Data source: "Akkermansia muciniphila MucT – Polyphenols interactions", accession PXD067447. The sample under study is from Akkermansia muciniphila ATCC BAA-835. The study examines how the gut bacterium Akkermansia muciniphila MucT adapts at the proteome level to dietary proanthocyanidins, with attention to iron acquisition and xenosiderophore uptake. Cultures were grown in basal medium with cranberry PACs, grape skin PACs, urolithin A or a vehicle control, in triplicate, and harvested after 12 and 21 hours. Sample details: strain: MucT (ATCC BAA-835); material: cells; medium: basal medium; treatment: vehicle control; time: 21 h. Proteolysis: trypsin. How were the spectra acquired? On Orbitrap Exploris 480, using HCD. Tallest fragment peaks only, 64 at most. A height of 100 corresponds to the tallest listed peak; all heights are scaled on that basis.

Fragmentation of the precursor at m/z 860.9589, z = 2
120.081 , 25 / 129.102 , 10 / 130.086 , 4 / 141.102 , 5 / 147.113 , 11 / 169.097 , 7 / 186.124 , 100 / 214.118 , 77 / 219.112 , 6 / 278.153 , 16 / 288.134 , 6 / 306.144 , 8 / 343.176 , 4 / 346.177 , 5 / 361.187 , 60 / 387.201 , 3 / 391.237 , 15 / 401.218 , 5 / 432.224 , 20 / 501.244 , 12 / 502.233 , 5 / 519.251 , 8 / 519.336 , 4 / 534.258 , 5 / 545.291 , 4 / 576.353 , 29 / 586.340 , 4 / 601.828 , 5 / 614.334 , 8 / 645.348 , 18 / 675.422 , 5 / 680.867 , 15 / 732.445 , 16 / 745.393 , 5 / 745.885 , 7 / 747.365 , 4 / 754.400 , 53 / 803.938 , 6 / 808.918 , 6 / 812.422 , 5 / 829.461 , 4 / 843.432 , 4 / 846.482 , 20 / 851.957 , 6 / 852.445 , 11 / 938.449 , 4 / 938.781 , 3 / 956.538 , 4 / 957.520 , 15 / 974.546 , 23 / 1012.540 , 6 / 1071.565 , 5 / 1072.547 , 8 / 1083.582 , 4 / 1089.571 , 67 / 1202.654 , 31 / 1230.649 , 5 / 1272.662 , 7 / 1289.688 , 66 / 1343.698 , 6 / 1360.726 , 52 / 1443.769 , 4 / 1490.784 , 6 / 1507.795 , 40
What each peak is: [(120.081, "imm(F)"), (129.102, "y1-H2O"), (130.086, "y1-NH3"), (147.113, "y1"), (186.124, "a2"), (214.118, "b2"), (219.112, "int FA"), (278.153, "y2"), (288.134, "int FAS-H2O"), (306.144, "int FAS"), (343.176, "b3-H2O"), (361.187, "b3"), (391.237, "y3"), (432.224, "b4"), (501.244, "b5-H2O"), (502.233, "b5-NH3"), (519.251, "b5"), (519.336, "y4"), (545.291, "y10 2+"), (576.353, "y5"), (601.828, "y11 2+"), (614.334, "b6-H2O"), (645.348, "y12 2+"), (675.422, "y6"), (680.867, "y13 2+"), (732.445, "y7"), (745.393, "y14-H2O 2+"), (745.885, "y14-NH3 2+"), (747.365, "b7"), (754.400, "y14 2+"), (803.938, "y15 2+"), (829.461, "y8-NH3"), (846.482, "y8"), (851.957, "precursor-H2O 2+"), (852.445, "precursor-NH3 2+"), (957.520, "y9-NH3"), (974.546, "y9"), (1071.565, "y10-H2O"), (1072.547, "y10-NH3"), (1089.571, "y10"), (1202.654, "y11"), (1272.662, "y12-NH3"), (1289.688, "y12"), (1343.698, "y13-NH3"), (1360.726, "y13"), (1443.769, "b14"), (1507.795, "y14")]
Proposed sequence: NVFASIDQNGVGKLMK, very strong, 99%
Modifications: none | Formula: C75H125N21O23S | Monoisotopic mass: 1719.8978 Da | Error: +3.2 ppm | Matched intensity: 92% | Bonds covered: 15 of 15 | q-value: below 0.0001 | Protein match: Pyruvate, phosphate dikinase (Amuc_1974, B2UNS1) | Position in protein: 838-853 | Neutral mass: 1719.903 Da | Stretches of unproven order: none